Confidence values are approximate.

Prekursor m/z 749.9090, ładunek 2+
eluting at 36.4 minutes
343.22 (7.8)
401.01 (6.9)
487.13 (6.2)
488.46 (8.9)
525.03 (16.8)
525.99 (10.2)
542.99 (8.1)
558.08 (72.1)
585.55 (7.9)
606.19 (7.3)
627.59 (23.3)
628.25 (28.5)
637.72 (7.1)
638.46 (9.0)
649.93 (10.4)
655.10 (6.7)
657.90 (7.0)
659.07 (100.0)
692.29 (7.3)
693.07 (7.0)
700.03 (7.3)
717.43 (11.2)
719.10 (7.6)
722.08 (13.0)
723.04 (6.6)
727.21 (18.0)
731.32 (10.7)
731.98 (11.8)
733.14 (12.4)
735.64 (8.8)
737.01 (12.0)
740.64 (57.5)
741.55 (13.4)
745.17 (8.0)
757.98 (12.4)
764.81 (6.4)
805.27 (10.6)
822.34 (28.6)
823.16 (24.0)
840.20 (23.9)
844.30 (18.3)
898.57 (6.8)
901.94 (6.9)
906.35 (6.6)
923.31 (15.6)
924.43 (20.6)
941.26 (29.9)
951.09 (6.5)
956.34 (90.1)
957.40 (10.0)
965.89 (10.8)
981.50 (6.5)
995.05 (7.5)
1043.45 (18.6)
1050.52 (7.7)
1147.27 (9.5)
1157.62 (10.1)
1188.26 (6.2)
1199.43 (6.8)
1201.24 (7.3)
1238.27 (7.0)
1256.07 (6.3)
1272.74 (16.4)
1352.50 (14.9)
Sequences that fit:
- ILDNSPTVTPSQVK [99%]
Chemical formula: C65H111N17O23 | Share of listed intensity explained: 49% | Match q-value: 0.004 | Observed mass: 1497.803 Da | Order not fixed by the main ion series: I1-D3, P6-V8, P10-V13
Peak annotations: b(5)-H2O (525.03), b(5) (542.99), y(5) (558.08), y(6) (659.07), parent-H2O^2 (740.64), b(8)-H2O (822.34), b(8) (840.20), b(9)-H2O (923.31), b(9) (941.26), y(9) (956.34), y(9) 13C (957.40), y(10) (1043.45), y(11) (1157.62), b(13) (1352.50)

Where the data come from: The protease here was trypsin. Instrument: Orbitrap Fusion Lumos; fragmentation: CID. Fragments were measured at unit resolution, so match them within 0.5 m/z.